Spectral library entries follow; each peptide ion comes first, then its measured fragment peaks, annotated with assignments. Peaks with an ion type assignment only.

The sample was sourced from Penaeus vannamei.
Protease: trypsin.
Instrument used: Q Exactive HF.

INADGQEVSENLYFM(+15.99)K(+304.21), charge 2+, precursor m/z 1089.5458
136.0758; 38 "immonium Y"
228.1340; 46 "b2"
299.1707; 12 "b3"
414.1999; 13 "b4"
451.3139; 100 "y1"
534.3540; 22 "y2-CH4SO"
582.2542; 11 "b6-NH3"
598.3561; 18 "y2"
681.4228; 24 "y3-CH4SO"
745.4200; 27 "y3"
844.4891; 20 "y4-CH4SO"
908.4888; 27 "y4"
1071.6213; 15 "y6-CH4SO"
1287.6940; 27 "y8-CH4SO"
1351.6891; 22 "y8"
1386.7520; 11 "y9-CH4SO"
Confidence: secure

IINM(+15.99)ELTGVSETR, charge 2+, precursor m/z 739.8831
175.1190; 76 "y1"
199.1800; 75 "a2"
227.1744; 35 "b2"
276.1660; 56 "y2"
341.2160; 24 "b3"
391.1256; 21 "internal NM(+15.99)E"
492.2409; 46 "y4"
504.2071; 14 "internal INM(+15.99)E"
648.3275; 58 "y6"
749.3767; 100 "y7"
862.4614; 62 "y8"
991.5003; 51 "y9"
1188.5876; 40 "y11-CH4SO"
Confidence: secure